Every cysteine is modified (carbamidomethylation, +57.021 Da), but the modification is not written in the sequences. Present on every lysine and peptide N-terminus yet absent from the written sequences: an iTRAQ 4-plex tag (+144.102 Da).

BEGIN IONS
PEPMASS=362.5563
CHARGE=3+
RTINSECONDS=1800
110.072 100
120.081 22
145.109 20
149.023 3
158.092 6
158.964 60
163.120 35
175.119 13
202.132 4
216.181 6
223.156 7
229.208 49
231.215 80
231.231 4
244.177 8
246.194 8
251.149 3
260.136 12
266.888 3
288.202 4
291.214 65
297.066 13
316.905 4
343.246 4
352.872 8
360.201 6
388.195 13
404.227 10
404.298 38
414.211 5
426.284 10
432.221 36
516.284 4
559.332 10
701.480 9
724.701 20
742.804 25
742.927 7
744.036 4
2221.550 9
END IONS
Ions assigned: 291.21 y1 +K; 404.30 y2 +L; 260.14 b1 +D; 432.22 b3 +TA; 414.21 b3-H2O; 404.23 a3; 110.07 H immonium; 145.11 tag ion
Sequence: DTALHLK (95%)
Calculated monoisotopic mass: 1084.6484 Da | Error: -1.2 ppm | Share of listed intensity explained: 38% | Bonds covered: 4 of 6 | Measured neutral mass: 1084.647 Da | Order not fixed by the main ion series: T2-A3, L4-H5

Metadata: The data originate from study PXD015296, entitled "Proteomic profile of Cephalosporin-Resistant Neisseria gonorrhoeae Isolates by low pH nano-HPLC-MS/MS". Material from Neisseria gonorrhoeae was analysed. Sample details: material: cells; medium: GC agar; time: 20 h growth; extract: whole-cell lysate, tryptic peptides; itraq channels: reference strain ATCC 49226 (114) and three cephalosporin-resistant clinical isolates (115, 116, 117). The protease here was trypsin. The mass spectrometer was Q Exactive.